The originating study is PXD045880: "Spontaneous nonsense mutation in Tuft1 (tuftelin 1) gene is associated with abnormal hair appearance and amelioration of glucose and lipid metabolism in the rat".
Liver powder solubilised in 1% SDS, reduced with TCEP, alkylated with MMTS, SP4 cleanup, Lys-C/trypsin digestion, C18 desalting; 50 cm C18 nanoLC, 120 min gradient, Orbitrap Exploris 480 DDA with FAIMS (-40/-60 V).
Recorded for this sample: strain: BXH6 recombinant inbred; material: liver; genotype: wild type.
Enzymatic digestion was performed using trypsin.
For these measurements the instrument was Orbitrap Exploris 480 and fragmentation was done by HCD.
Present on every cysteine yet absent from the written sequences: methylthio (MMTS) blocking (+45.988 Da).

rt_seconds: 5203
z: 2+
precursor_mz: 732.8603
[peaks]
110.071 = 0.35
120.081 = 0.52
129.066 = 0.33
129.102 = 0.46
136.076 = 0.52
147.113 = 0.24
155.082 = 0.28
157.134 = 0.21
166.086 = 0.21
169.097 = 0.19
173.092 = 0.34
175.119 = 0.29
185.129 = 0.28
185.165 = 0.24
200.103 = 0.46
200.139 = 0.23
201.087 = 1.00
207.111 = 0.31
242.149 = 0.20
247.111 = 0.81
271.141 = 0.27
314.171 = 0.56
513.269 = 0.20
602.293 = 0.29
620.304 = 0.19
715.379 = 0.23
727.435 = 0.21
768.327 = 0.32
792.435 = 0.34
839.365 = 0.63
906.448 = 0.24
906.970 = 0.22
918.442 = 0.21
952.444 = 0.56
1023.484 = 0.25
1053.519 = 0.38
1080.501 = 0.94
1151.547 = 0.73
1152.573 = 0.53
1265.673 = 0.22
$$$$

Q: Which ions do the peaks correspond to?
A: y(1)-H2O at 129.102, y(1) at 147.113, a(2) at 173.092, int. AGA at 200.103, b(2) at 201.087, int. LAG at 242.149, b(3) at 314.171, b(6) at 513.269, y(6) at 768.327, y(7) at 839.365, y(8) at 952.444, y(9) at 1023.484, y(10) at 1080.501, y(11) at 1151.547

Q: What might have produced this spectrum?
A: AELAGALAEMETMK 99%

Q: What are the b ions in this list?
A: b2, b3 and b6.